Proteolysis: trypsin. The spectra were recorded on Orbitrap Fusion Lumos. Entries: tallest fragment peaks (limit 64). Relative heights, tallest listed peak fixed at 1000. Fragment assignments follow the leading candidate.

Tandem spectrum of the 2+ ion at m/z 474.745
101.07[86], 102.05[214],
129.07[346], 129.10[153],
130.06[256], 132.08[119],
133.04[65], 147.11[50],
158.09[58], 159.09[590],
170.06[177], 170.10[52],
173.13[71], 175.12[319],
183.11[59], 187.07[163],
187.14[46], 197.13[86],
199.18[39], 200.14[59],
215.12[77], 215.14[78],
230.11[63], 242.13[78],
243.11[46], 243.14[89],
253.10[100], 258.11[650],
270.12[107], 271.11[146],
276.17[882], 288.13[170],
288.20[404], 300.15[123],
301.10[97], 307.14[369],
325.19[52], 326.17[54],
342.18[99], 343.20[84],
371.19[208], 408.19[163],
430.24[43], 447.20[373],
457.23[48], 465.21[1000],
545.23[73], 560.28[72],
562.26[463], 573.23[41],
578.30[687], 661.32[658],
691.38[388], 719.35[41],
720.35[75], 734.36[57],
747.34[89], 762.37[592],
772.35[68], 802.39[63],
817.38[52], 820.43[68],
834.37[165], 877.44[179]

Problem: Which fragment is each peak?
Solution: 101.07 a2, 102.05 imm E, 129.07 b2, 129.10 y1-H2O, 133.04 imm C(cam), 147.11 y1, 230.11 a3, 258.11 b3, 300.15 GEL internal, 307.14 y2, 343.20 a4, 371.19 b4, 408.19 y3, 447.20 y4-H2O, 465.21 y4, 560.28 y5-H2O, 578.30 y5, 691.38 y6, 877.44 y8

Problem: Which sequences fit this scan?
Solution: AGELIGTC(+57.02)K
Assignment confidence: confident

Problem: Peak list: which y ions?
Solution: y1, y2, y3, y4, y5, y6 and y8.